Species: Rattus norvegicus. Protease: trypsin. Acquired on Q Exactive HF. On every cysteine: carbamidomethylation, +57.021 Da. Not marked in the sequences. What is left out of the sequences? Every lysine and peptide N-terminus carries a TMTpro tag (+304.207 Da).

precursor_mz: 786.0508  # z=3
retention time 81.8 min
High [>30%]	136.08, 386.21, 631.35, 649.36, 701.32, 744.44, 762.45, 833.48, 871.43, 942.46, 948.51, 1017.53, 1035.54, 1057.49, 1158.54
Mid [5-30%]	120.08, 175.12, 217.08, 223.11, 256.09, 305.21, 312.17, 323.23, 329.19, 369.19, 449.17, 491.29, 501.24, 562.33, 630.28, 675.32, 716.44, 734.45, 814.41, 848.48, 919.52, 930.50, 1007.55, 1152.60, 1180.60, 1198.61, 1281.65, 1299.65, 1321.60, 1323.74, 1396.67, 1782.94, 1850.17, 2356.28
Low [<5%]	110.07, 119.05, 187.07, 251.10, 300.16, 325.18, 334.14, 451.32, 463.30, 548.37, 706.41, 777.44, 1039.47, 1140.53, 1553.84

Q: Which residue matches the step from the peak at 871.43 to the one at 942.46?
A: Gap of 71.03 observed, consistent with residue mass 71.04 for alanine (A).

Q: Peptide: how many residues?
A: It contains 20 residues.

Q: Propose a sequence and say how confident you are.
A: WASLADSYTDAGLAEDGPGR
Estimated probability: 0.99

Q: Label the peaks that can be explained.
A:
m/z 175.12: y1
m/z 329.19: y3
m/z 386.21: y4
m/z 501.24: y5
m/z 630.28: y6
m/z 701.32: y7
m/z 814.41: y8
m/z 871.43: y9
m/z 942.46: y10
m/z 1057.49: y11
m/z 1158.54: y12
m/z 1321.60: y13
m/z 491.29: b1
m/z 562.33: b2
m/z 649.36: b3
m/z 762.45: b4
m/z 833.48: b5
m/z 948.51: b6
m/z 1035.54: b7
m/z 1198.61: b8
m/z 1299.65: b9
m/z 312.17: y3-NH3
m/z 369.19: y4-NH3
m/z 1039.47: y11-H2O
m/z 1140.53: y12-H2O
m/z 631.35: b3-H2O
m/z 744.44: b4-H2O
m/z 930.50: b6-H2O
m/z 1017.53: b7-H2O
m/z 1180.60: b8-H2O
m/z 1281.65: b9-H2O
m/z 1396.67: b10-H2O
m/z 463.30: a1
m/z 734.45: a4
m/z 1007.55: a7
m/z 187.07: internal-AD
m/z 217.08: internal-TD
m/z 223.11: internal-SY-CO
m/z 251.10: internal-SY
m/z 300.16: internal-LAD
m/z 136.08: imm(Y)
m/z 305.21: tag ion

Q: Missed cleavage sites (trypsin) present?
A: Zero missed sites.

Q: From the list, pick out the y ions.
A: y1, y3, y4, y5, y6, y7, y8, y9, y10, y11, y12 and y13.

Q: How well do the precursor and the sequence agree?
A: Expected m/z 786.0507; deviation +0.1 ppm.